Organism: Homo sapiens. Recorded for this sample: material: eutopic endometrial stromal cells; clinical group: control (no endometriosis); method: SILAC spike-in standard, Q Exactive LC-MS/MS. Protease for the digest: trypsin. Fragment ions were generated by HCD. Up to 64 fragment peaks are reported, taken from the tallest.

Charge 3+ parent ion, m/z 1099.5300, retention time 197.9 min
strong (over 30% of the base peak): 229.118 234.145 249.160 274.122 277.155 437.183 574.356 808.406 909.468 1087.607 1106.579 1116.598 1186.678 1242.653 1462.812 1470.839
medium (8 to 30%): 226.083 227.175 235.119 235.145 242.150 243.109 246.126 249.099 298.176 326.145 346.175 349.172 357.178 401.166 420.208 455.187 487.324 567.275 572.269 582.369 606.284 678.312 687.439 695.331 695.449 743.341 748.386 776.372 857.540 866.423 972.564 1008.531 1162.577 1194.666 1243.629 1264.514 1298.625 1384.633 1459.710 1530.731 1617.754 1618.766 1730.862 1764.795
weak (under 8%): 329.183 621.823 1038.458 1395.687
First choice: DIQNTQC[+57.0215]LLN[+0.9840]VEHLSAGC[+57.0215]PHVTLQFADSK
Match confidence: about even
Next best: DIQNTQC[+57.0215]LLNVEHLSAGC[+57.0215]PHVTLQFADSK via the M+1 peak (about even); DIQNTQ[+0.9840]C[+57.0215]LLNVEHLSAGC[+57.0215]PHVTLQFADSK (less likely)
Species: Homo sapiens; Observed mass: 3295.568 Da
Peak annotations under the best match: [(234.145, "y2"), (349.172, "y3"), (420.208, "y4"), (567.275, "y5"), (695.331, "y6"), (808.406, "y7"), (909.468, "y8"), (1008.531, "y9"), (1242.653, "y11"), (621.823, "y11++"), (1459.710, "y13"), (1530.731, "y14"), (1617.754, "y15"), (1730.862, "y16"), (1162.577, "y21++"), (229.118, "b2"), (357.178, "b3"), (572.269, "b5"), (678.312, "y6-NH3"), (329.183, "a3"), (1618.766, "y15 isotope")]